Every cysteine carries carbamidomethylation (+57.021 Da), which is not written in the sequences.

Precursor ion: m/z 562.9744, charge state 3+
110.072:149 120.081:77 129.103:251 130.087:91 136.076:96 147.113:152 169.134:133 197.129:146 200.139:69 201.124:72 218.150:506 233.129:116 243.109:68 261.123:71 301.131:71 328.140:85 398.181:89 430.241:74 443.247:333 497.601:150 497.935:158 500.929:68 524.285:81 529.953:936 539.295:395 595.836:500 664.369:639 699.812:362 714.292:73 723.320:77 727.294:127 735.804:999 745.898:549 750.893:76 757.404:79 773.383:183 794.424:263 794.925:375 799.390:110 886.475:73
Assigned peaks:
430.241: y(4)
539.295: y(10)²⁺
595.836: y(11)²⁺ +I
664.369: y(12)²⁺ +H
443.247: y(12)³⁺
745.898: y(13)²⁺ +Y
497.601: y(13)³⁺
794.424: y(14)²⁺ +P
529.953: y(14)³⁺
197.129: b(2) +VP
169.134: a(2)
398.181: int PYH
110.072: Imm-H
120.081: Imm-F
136.076: Imm-Y
497.935: y(13)³⁺+i
794.925: y(14)²⁺+i
Peptide candidates:
  VPYHISFGSRIPGTR: fairly high
Modified residues: none
Chemical formula: C77H119N23O20
Calculated monoisotopic mass: 1685.9002 Da
Source protein: DnaJ homolog subfamily C member 14 (DNAJC14, Q6Y2X3)
Precursor neutral mass: 1685.901 Da
Residues the ladder does not order: S6-I11, P12-R15

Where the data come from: Species of origin: Homo sapiens. The digesting enzyme was trypsin. Fragmented by HCD.